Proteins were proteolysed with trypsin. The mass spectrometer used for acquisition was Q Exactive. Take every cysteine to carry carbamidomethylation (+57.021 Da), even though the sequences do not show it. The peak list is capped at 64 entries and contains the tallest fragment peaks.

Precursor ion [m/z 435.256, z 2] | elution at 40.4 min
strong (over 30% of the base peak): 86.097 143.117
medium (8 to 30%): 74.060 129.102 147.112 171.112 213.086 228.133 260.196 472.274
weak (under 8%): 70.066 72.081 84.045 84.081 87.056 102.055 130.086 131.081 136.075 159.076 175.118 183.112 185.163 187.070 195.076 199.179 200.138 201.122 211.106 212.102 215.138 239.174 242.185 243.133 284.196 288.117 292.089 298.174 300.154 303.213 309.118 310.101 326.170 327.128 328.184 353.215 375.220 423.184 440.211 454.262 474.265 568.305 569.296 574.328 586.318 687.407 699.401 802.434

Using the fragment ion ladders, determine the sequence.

The precursor at m/z 435.256 with charge 2+ has a neutral mass of 868.497 Da.

y ladder, read from the C-terminal end, beginning with water plus a proton (19.018):
y1 147.112: +128.094 = K
y2 260.196: +113.084 = L/I
y3 375.220: +115.024 = D
y4 472.274: +97.054 = P
y5 586.318: +114.044 = N
y6 699.401: +113.083 = L/I
Delta mass, final y ion to intact peptide (MH+): 170.10 = a gap that may be A + V, or G + L/I (this step gives no order)

The b ions, taken from the N-terminus, build up from a proton (1.007):
b2 171.112: +170.105 = a gap that may be A + V, or G + L/I (this step gives no order)
b3 284.196: +113.084 = L/I

Reading, N- to C-terminus: [gap 170.105]LNPDLK (unresolved stretches are given as masses). Read L as L or I.

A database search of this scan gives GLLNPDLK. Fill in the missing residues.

Gap 170.105 -> GL (170.106)
Its calculated mass is 868.502 Da, and the precursor gives 868.497.

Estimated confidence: 99%
Identified fragments:
y1: 147.112
y2: 260.196
y3: 375.220
y4: 472.274
y5: 586.318
y6: 699.401
b2: 171.112
b3: 284.196
y1-H2O: 129.102
y1-NH3: 130.086
y2-H2O: 242.185
y4-H2O: 454.262
y5-H2O: 568.305
y5-NH3: 569.296
a2: 143.117
internal LN-CO: 200.138
internal NP: 212.102
internal PD: 213.086
internal LN: 228.133
internal PDL: 326.170
internal NPD: 327.128
internal LNPD: 440.211
immonium P: 70.066
immonium K-NH3: 84.081
immonium L/I: 86.097
immonium N: 87.056
Probably mixed in: TGELVDLGVDKR/3 at m/z 434.57, with b2 159.076, y1 175.118, b3 288.117, y2 303.213, y5 574.328, y6 687.407, y7 802.434